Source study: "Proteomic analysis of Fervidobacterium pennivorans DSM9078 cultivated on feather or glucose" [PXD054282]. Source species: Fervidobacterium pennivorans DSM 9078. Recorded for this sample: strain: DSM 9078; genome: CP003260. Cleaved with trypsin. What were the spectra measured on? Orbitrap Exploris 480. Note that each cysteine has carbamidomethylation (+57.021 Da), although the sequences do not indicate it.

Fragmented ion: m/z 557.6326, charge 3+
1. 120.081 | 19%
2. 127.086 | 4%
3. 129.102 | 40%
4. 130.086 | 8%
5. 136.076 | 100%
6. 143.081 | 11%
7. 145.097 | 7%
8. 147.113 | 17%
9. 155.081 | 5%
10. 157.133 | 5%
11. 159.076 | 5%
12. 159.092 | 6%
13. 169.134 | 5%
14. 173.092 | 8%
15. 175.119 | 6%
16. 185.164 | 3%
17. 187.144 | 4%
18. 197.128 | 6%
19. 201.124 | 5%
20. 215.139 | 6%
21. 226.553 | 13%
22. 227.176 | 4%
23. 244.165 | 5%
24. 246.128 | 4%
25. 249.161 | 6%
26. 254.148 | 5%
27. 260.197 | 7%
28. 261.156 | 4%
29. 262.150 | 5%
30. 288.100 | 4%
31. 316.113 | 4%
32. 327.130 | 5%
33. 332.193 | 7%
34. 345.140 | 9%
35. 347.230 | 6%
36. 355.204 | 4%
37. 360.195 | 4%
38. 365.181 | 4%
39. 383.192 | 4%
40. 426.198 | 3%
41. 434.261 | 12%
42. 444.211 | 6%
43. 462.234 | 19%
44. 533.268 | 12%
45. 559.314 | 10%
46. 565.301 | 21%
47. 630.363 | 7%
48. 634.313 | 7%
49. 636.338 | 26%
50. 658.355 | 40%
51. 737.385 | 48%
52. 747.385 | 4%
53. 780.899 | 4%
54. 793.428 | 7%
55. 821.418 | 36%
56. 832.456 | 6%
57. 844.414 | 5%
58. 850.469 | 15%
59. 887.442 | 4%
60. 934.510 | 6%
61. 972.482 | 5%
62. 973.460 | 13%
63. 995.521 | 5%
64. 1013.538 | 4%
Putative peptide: KFEGPVYLTAMSSIK [99%]
Error: +0.6 ppm
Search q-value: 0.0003
Source protein: Beta-galactosidase (Ferpe_0848, H9UBS1)
Fragment matches:
1. 120.081 | 19% <Imm-F>
2. 127.086 | 4% <int(GP-CO)>
3. 129.102 | 40% <y1-H2O+>
4. 130.086 | 8% <y1-NH3+>
5. 136.076 | 100% <Imm-Y>
6. 143.081 | 11% <unassigned>
7. 145.097 | 7% <int(TA-CO)>
8. 147.113 | 17% <y1+>
9. 155.081 | 5% <int(GP)>
10. 157.133 | 5% <unassigned>
11. 159.076 | 5% <unassigned>
12. 159.092 | 6% <unassigned>
13. 169.134 | 5% <int(PV-CO)>
14. 173.092 | 8% <int(TA)>
15. 175.119 | 6% <unassigned>
16. 185.164 | 3% <unassigned>
17. 187.144 | 4% <int(LT-CO)>
18. 197.128 | 6% <int(PV)>
19. 201.124 | 5% <int(SI)>
20. 215.139 | 6% <int(LT)>
21. 226.553 | 13% <unassigned>
22. 227.176 | 4% <unassigned>
23. 244.165 | 5% <unassigned>
24. 246.128 | 4% <unassigned>
25. 249.161 | 6% <unassigned>
26. 254.148 | 5% <int(GPV)>
27. 260.197 | 7% <y2+>
28. 261.156 | 4% <unassigned>
29. 262.150 | 5% <unassigned>
30. 288.100 | 4% <unassigned>
31. 316.113 | 4% <unassigned>
32. 327.130 | 5% <unassigned>
33. 332.193 | 7% <unassigned>
34. 345.140 | 9% <unassigned>
35. 347.230 | 6% <y3+>
36. 355.204 | 4% <unassigned>
37. 360.195 | 4% <y7-H2O++>
38. 365.181 | 4% <unassigned>
39. 383.192 | 4% <int(EGPV)>
40. 426.198 | 3% <unassigned>
41. 434.261 | 12% <y4+>
42. 444.211 | 6% <unassigned>
43. 462.234 | 19% <b4+>
44. 533.268 | 12% <unassigned>
45. 559.314 | 10% <unassigned>
46. 565.301 | 21% <y5+>
47. 630.363 | 7% <a6+>
48. 634.313 | 7% <unassigned>
49. 636.338 | 26% <y6+>
50. 658.355 | 40% <b6+>
51. 737.385 | 48% <y7+>
52. 747.385 | 4% <unassigned>
53. 780.899 | 4% <unassigned>
54. 793.428 | 7% <a7+>
55. 821.418 | 36% <b7+>
56. 832.456 | 6% <y8-H2O+>
57. 844.414 | 5% <unassigned>
58. 850.469 | 15% <y8+>
59. 887.442 | 4% <unassigned>
60. 934.510 | 6% <b8+>
61. 972.482 | 5% <unassigned>
62. 973.460 | 13% <unassigned>
63. 995.521 | 5% <y9-H2O+>
64. 1013.538 | 4% <y9+>